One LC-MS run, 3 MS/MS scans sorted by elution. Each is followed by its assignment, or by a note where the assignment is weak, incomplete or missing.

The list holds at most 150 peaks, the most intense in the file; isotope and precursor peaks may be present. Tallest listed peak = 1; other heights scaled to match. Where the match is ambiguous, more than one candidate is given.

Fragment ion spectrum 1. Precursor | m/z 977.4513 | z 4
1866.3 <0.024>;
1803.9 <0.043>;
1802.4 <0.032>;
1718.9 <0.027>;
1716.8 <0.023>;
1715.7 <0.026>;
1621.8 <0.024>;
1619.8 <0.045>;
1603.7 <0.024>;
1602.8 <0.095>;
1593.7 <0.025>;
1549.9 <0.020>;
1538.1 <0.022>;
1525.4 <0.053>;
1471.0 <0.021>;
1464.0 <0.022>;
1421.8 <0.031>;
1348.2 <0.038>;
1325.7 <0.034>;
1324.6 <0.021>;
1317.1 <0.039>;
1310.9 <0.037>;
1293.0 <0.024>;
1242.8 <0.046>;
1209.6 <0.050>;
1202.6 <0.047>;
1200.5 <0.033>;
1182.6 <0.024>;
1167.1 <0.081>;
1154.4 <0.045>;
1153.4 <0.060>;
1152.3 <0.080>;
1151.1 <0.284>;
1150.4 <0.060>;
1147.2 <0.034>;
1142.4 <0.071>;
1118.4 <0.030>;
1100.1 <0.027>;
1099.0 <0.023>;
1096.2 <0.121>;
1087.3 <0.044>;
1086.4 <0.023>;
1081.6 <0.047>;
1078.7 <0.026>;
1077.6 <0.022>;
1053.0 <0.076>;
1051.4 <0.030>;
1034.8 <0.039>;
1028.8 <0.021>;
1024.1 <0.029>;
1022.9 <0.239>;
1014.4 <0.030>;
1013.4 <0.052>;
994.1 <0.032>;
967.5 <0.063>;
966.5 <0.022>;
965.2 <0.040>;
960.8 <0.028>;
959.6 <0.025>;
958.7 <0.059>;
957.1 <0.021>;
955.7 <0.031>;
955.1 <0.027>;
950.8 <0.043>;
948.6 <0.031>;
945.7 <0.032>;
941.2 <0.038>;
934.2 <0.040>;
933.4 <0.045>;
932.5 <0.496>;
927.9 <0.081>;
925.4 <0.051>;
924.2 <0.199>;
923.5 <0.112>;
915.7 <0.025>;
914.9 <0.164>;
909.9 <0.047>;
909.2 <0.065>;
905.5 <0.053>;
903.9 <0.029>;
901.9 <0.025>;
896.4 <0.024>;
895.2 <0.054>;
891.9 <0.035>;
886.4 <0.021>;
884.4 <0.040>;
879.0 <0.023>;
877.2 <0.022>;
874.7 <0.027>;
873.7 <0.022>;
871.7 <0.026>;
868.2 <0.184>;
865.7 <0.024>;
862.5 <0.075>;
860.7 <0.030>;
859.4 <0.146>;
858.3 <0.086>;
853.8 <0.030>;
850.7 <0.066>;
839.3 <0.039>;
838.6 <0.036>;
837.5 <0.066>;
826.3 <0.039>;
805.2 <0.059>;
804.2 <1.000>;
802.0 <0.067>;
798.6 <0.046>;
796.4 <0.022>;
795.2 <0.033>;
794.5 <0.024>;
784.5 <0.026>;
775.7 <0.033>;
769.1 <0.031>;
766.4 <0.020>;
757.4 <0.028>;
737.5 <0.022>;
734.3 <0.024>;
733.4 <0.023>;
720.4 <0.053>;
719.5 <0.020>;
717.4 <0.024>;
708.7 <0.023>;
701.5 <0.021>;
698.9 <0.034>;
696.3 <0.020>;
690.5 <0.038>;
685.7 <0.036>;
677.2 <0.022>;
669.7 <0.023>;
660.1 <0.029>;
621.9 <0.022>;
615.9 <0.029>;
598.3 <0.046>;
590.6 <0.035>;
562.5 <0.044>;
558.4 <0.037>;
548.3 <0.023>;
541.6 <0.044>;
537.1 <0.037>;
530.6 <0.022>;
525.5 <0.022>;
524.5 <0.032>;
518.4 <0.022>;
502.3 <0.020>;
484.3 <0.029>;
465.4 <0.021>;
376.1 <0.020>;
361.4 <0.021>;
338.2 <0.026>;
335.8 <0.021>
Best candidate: YDEEGGGEEDQDYDLSQLQQPDTVEPDAIKPVGIR selected as M+1 (confidence 60%); or YDEEGGGEEDQDYDLSQ(deam)LQQPDTVEPDAIKPVGIR (confidence 10%); or YDEEGGGEEDQDYDLSQLQ(deam)QPDTVEPDAIKPVGIR (confidence 5%); or YDEEGGGEEDQDYDLSQLQQ(deam)PDTVEPDAIKPVGIR (confidence 5%)
From protein: Cadherin-2 (CDH2, P19022)
Peak labels, taking the likeliest candidate: b4 (537.1), y15²⁺ (804.2), b15²⁺ (858.3), y16²⁺ (868.2), y17²⁺ (932.5), y20²⁺ (1096.2), y32³⁺ (1167.1), b12 (1324.6), b14 (1602.8), b14 iso1 (1603.7), b15 (1715.7), b15 iso1 (1716.8)

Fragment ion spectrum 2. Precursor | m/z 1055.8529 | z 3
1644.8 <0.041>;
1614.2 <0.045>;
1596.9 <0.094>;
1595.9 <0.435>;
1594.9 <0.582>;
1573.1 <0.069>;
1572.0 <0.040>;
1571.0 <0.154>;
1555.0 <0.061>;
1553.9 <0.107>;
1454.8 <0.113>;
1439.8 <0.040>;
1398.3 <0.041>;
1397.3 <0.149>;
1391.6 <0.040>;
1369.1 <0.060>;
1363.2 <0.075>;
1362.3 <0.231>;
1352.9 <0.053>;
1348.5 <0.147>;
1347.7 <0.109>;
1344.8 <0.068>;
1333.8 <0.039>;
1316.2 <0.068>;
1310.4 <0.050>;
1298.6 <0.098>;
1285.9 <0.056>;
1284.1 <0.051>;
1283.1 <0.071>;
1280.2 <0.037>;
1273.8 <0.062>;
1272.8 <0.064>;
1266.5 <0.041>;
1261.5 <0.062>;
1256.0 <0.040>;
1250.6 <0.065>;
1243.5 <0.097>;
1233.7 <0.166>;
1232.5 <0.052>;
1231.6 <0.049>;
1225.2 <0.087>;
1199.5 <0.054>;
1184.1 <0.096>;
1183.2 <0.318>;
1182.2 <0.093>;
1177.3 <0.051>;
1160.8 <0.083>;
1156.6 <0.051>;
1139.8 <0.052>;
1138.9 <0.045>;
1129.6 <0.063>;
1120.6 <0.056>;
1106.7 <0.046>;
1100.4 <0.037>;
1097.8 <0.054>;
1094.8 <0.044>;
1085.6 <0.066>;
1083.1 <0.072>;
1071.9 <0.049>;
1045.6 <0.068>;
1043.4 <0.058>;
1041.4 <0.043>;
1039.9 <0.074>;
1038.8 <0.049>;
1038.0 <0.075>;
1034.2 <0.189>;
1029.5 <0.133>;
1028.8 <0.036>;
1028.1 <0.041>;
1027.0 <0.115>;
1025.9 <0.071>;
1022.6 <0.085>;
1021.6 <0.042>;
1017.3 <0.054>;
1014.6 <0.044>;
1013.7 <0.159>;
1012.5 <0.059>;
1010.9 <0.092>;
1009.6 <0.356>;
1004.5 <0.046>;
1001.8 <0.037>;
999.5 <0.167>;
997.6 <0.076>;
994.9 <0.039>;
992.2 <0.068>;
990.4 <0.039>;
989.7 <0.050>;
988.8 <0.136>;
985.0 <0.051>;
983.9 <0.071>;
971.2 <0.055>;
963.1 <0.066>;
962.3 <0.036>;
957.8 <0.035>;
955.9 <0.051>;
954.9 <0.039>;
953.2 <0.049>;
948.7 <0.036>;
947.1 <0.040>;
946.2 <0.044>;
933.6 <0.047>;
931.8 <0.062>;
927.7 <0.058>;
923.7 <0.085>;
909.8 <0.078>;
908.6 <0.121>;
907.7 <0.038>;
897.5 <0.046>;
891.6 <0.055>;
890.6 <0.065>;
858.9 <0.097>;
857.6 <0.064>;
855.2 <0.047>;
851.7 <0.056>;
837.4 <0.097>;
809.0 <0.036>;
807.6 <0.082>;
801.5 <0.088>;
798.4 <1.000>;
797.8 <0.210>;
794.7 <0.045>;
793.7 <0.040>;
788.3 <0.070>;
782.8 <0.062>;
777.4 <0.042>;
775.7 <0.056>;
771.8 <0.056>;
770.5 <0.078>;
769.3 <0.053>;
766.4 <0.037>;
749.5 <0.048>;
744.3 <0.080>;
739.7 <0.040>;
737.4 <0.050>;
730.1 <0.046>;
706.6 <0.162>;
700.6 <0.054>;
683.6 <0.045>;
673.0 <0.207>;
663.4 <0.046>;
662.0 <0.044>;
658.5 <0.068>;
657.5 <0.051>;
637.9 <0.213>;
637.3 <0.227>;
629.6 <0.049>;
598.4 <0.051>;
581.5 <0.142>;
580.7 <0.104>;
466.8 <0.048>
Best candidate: SPEEGAETPVYLALLPPDAEGPHGQ(deam)FVSEK (confidence 45%); or SPEEGAETPVYLALLPPDAEGPHGQFVSEK selected as M+1 (confidence 20%)
The 1 Da shift has two readings: isotope or deamidation.
Peak labels, taking the likeliest candidate: b13²⁺ (673.0), b7 (700.6), y15²⁺ (798.4), b8 (801.5), y26³⁺ (908.6), b10 (997.6), y29³⁺ (1027.0), y9 (1029.5), b11 (1160.8), y22²⁺ (1183.2), y23²⁺ (1233.7), y24²⁺ (1298.6), b13 (1344.8), y26²⁺ (1362.3), b15 (1571.0), b15 iso1 (1572.0)

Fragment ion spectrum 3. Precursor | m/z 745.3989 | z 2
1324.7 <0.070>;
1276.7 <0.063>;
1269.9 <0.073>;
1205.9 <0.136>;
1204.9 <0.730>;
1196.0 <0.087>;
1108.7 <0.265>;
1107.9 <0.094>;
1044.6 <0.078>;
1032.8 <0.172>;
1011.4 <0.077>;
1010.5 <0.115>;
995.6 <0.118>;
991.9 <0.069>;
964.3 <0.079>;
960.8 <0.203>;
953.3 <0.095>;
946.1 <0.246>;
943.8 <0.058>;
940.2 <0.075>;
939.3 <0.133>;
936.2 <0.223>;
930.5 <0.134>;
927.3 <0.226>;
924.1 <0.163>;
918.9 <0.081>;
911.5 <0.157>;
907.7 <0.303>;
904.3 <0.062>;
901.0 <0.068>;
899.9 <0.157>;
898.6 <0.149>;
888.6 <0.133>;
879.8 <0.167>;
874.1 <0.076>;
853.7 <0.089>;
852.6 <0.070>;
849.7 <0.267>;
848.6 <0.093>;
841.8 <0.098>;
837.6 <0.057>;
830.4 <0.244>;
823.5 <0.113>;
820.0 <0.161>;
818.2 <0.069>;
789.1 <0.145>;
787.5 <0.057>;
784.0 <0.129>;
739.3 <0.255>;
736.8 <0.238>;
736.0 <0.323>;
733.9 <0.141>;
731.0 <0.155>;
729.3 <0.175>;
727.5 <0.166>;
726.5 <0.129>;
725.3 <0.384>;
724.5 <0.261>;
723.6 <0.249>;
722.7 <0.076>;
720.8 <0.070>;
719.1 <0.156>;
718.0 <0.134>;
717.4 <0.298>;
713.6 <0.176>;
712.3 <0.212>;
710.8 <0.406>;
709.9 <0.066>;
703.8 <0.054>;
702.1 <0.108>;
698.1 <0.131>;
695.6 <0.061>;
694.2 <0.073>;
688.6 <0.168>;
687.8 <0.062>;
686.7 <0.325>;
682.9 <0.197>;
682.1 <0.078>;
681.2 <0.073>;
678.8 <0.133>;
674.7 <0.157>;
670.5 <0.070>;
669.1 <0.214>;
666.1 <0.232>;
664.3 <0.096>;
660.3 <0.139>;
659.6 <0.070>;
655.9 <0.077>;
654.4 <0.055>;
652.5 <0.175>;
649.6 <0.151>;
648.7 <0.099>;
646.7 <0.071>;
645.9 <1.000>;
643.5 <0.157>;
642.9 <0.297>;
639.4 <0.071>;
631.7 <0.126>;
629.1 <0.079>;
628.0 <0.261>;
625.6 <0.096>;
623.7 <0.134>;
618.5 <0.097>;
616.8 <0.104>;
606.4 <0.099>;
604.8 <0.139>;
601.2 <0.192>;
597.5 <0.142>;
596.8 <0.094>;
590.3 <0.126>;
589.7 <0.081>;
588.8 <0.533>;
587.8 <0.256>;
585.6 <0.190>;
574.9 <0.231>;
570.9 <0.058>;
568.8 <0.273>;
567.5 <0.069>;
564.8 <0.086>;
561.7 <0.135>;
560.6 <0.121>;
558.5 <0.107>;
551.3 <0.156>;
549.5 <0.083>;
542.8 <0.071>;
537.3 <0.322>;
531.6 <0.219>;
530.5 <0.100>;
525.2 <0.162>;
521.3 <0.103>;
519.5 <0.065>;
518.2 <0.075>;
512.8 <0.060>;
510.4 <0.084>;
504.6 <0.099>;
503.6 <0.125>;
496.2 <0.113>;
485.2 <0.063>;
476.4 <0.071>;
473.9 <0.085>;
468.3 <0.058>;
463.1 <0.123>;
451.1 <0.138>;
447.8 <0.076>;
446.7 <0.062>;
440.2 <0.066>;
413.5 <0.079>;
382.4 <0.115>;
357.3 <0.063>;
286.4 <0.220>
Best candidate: SVVPGGGAVEAALSIY (confidence 50%)
Peak labels: b3 (286.4), y3 (382.4), b5 (440.2), b9 (724.5), precursor-H2O²⁺ (736.0), b10 (853.7), b12 (995.6), b13 (1108.7), y13 (1204.9), y13 iso1 (1205.9)

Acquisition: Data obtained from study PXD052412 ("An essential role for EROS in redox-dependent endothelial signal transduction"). The biological material was derived from Homo sapiens. Peptides were produced with trypsin as the protease. Mass spectrometer LTQ Orbitrap Elite, fragmentation CID. Fragment m/z values are accurate only to about 0.5.